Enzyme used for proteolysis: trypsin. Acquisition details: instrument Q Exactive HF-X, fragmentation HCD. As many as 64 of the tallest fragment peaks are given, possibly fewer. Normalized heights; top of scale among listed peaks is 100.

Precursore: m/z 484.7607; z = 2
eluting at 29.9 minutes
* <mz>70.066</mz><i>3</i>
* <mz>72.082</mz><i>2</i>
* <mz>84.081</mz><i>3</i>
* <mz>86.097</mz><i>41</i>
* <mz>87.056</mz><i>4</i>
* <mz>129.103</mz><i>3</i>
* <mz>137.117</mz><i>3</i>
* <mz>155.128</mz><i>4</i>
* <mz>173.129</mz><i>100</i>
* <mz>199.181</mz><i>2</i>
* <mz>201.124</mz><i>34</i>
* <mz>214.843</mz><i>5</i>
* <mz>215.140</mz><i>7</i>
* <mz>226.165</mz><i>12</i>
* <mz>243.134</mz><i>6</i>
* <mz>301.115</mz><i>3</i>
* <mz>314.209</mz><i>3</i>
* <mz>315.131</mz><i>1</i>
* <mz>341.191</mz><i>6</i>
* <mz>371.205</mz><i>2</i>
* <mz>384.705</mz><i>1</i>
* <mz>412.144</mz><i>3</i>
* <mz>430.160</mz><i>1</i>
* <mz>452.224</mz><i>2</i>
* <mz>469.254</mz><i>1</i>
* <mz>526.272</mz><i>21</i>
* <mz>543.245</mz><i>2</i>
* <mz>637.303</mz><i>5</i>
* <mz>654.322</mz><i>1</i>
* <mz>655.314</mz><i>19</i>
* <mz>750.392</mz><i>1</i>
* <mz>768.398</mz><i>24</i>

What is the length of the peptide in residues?
9 residues long.

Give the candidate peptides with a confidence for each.
1. SLLEGQDAK[+8.0142]	0.99

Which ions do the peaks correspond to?
86.097 L/I immonium, 137.117 y1-18, 155.128 y1, 173.129 a2, 201.124 b2, 215.140 internal LE-28, 226.165 y2, 243.134 internal LE, 301.115 internal GQD, 314.209 b3, 315.131 internal EGQ, 341.191 y3, 384.705 y7^2, 430.160 internal EGQD, 452.224 y4-17, 469.254 y4, 526.272 y5, 637.303 y6-18, 655.314 y6, 750.392 y7-18, 768.398 y7

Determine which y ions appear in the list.
y1, y2, y3, y4, y5, y6 and y7.

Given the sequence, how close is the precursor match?
Since the calculated m/z is 484.7606, the error works out to +0.3 ppm.

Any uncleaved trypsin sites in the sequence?
No, none.